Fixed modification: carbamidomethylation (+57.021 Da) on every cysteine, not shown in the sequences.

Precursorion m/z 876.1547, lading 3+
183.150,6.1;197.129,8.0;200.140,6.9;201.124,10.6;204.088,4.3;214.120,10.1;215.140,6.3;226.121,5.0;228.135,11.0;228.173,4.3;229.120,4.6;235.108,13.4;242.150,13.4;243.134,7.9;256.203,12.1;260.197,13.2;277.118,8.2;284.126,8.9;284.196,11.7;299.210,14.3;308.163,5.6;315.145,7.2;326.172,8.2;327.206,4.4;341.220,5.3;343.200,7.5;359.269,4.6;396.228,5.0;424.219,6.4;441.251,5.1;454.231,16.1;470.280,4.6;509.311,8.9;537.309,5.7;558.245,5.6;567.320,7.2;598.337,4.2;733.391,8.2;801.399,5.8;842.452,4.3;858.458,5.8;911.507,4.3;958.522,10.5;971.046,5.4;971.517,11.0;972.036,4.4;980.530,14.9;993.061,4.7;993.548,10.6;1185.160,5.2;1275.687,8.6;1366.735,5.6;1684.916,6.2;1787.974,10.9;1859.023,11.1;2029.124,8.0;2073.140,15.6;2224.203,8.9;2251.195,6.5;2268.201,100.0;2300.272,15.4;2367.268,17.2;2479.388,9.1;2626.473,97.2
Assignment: VGGINLLTAGALAGVPAASLVTPADVIK, carrying a calcium ion in place of two protons (+37.947 Da) at an undetermined site
Estimated confidence: 40%
Measured neutral mass: 2625.442 Da
Explained peaks: b3 (214.120), int. GGI (228.135), int. GAL (242.150), y2 (260.197), a4 (299.210), b4 (327.206), int. INL (341.220), int. LTAG (343.200), y3 (359.269), b5-NH3 (424.219), b5 (441.251), b6-NH3 (537.309), y21-H2O++ (971.517), y21-NH3++ (972.036), y21++ (980.530), y9 (993.548), y19 (1787.974), y20 (1859.023), y22 (2073.140), b25-NH3 (2251.195), b25 (2268.201), y24 (2300.272), b26 (2367.268), prec (2626.473)

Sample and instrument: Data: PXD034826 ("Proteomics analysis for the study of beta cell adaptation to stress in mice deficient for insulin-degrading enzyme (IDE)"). Material from Mus musculus was analysed. Sample details: strain: NOD; material: pancreatic islets. Digestion: trypsin. The instrument in this experiment was timsTOF. Fragment m/z values are singly charged equivalents where a charge could be assigned, and as recorded otherwise.